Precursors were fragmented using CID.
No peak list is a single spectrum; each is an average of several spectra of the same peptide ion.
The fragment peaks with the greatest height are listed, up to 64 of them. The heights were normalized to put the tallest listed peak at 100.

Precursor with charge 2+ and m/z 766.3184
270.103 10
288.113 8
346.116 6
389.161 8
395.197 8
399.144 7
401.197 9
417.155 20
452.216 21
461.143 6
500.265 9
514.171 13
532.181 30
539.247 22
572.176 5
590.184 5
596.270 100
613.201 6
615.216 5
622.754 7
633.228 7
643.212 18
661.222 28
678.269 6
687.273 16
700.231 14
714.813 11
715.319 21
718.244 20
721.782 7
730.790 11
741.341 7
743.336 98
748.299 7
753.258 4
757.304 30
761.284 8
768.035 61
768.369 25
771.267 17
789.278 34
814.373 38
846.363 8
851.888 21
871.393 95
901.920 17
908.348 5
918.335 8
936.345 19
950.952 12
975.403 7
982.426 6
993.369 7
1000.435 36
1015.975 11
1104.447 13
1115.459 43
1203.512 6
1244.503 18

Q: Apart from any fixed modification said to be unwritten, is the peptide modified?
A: None.

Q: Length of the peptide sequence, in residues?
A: 15 residues in total.

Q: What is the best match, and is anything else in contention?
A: ASEEDEGAFGSGGYR
Confidence in the match: 99%

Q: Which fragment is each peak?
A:
270.103: b3-H2O+
288.113: b3+
346.116: SEE internal
389.161: a4+
395.197: y3+
399.144: b4-H2O+
417.155: b4+
452.216: y4+
461.143: SEED internal
514.171: b5-H2O+
532.181: b5+
539.247: y5+
596.270: y6+
622.754: y12++
633.228: a6+
643.212: b6-H2O+
661.222: b6+
678.269: y13-H2O++
687.273: y13++
700.231: b7-H2O+
718.244: b7+
721.782: y14-H2O++
730.790: y14++
743.336: y7+
757.304: parent-H2O++
761.284: a8+
771.267: b8-H2O+
789.278: b8+
814.373: y8+
871.393: y9+
908.348: a9+
918.335: b9-H2O+
936.345: b9+
982.426: y10-H2O+
993.369: b10+
1000.435: y10+
1115.459: y11+
1244.503: y12+

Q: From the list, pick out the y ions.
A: y3, y4, y5, y6, y7, y8, y9, y10, y11, y12, y13 and y14.